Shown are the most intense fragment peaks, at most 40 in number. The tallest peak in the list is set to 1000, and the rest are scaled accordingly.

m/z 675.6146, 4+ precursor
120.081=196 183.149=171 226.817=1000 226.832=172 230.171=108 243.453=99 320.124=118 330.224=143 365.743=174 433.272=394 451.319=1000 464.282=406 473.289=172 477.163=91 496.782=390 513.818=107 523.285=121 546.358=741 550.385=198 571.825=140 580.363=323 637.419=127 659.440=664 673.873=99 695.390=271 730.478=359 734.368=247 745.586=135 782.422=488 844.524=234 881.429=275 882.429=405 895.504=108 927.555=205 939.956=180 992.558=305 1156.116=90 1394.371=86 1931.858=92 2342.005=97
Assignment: (tmtpro)-QIIANTVDFGASDAPLSDEK(tmtpro), 99%
Modified residues: a TMTpro tag on the N-terminus and a TMTpro tag on K20; Calculated mass: 2698.4311 Da; Precursor mass error: -0.7 ppm; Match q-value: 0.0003; Precursor neutral mass: 2698.429 Da; Residues whose order the peaks leave open: T6-A14
Fragment assignments: y1 451.319, y2 580.363, y3 695.390, y4 782.422, y5 895.504, y6 992.558, y6 2+ 496.782, b1 433.272, b2 546.358, b3 659.440, b4 730.478, b5 844.524, b6-H2O 927.555, DFG internal 320.124, imm(F) 120.081

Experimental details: Enzyme used for proteolysis: trypsin. Note that the instrument was Orbitrap Fusion Lumos.